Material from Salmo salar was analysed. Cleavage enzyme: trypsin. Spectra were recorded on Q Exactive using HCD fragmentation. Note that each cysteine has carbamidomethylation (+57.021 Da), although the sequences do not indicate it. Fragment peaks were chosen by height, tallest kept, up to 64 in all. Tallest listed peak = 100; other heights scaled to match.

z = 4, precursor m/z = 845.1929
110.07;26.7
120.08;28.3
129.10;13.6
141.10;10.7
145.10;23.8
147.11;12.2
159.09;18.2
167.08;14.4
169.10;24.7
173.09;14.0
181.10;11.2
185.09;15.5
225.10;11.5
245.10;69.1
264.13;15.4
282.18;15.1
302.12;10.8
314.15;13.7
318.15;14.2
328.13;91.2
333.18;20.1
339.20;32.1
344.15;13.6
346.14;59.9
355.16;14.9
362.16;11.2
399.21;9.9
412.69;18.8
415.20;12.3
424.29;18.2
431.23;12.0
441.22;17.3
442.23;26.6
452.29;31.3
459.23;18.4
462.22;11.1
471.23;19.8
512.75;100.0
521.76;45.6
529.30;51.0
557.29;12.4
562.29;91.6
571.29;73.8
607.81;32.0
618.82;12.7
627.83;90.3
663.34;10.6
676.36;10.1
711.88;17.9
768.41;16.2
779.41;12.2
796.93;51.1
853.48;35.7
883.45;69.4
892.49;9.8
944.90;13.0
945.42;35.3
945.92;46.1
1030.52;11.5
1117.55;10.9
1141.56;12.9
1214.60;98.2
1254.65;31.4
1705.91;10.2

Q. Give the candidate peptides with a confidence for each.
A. {"SHHPPQGTVTVLPALGLPM(+15.99)TLPSFPEQPVGEK": "99%"}

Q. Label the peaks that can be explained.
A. y1 (147.11); y3 (333.18); y5 (529.30); y8 (883.45); y8^2 (442.23); y9 (1030.52); y10 (1117.55); y11 (1214.60); y11^2 (607.81); b2 (225.10); b3 (362.16); b9^2 (471.23); b10^2 (521.76); b11 (1141.56); b11^2 (571.29); b12 (1254.65); b12^2 (627.83); b13^2 (676.36); b14^2 (711.88); b15^2 (768.41); b16^2 (796.93); b17^2 (853.48); y1-H2O (129.10); b3-H2O (344.15); b8-H2O^2 (412.69); b9-H2O^2 (462.22); b10-H2O^2 (512.75); b11-H2O^2 (562.29); b12-H2O^2 (618.82); int. PA-CO (141.10); int. PS-H2O (167.08); int. PA (169.10); int. PS (185.09); int. PM(+15.99) (245.10); int. LPA (282.18); int. PM(+15.99)T-H2O (328.13); int. PALG (339.20); int. PM(+15.99)T (346.14); int. PEQ (355.16); int. GLPM(+15.99) (415.20); int. PALGL (452.29); int. LPM(+15.99)T (459.23); immonium H (110.07); immonium F (120.08)

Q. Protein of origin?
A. Fetuin B (fetub, A0A1S3KK24), residues 428 to 459.

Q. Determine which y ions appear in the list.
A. y1, y3, y5, y8, y9, y10 and y11.